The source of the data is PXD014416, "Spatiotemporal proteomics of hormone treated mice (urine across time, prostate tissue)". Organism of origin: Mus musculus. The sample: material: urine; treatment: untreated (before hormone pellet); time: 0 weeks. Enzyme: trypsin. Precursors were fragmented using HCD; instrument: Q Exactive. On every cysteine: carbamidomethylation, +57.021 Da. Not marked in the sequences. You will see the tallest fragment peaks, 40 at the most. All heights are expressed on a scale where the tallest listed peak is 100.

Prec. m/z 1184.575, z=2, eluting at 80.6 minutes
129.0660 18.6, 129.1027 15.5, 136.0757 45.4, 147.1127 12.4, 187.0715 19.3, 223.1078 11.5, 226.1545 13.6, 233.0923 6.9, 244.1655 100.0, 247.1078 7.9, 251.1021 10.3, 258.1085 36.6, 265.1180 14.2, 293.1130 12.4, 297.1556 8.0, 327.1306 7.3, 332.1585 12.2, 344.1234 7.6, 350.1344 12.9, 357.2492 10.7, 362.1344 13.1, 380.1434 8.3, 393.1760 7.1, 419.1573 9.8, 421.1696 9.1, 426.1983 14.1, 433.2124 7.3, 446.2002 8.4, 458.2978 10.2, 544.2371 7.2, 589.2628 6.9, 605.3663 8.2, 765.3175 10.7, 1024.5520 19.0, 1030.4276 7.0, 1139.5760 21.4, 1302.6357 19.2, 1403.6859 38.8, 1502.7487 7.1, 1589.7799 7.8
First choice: TEKAGEYSVTYDGFNTFTIPK
Estimated confidence: 99%
Molecular formula: C108H158N24O36
Monoisotopic mass: 2367.1271 Da
Bond coverage: 11 of 20
Ion assignments:
129.0660 18.6 (int(AG)), 129.1027 15.5 (y1-H2O), 136.0757 45.4 (imm(Y)), 147.1127 12.4 (y1), 187.0715 19.3 (int(GE)), 223.1078 11.5 (int(YS-CO)), 226.1545 13.6 (y2-H2O), 233.0923 6.9 (int(YS-H2O)), 244.1655 100.0 (y2), 247.1078 7.9 (int(TY-H2O)), 251.1021 10.3 (int(YS)), 258.1085 36.6 (int(AGE)), 265.1180 14.2 (int(TY)), 293.1130 12.4 (int(EY)), 297.1556 8.0 (?), 327.1306 7.3 (?), 332.1585 12.2 (?), 344.1234 7.6 (?), 350.1344 12.9 (int(GEY)), 357.2492 10.7 (y3), 362.1344 13.1 (int(EYS-H2O)), 380.1434 8.3 (int(EYS)), 393.1760 7.1 (?), 419.1573 9.8 (?), 421.1696 9.1 (int(AGEY)), 426.1983 14.1 (?), 433.2124 7.3 (?), 446.2002 8.4 (?), 458.2978 10.2 (y4), 544.2371 7.2 (?), 589.2628 6.9 (?), 605.3663 8.2 (y5), 765.3175 10.7 (?), 1024.5520 19.0 (y9), 1030.4276 7.0 (?), 1139.5760 21.4 (y10), 1302.6357 19.2 (y11), 1403.6859 38.8 (y12), 1502.7487 7.1 (y13), 1589.7799 7.8 (y14)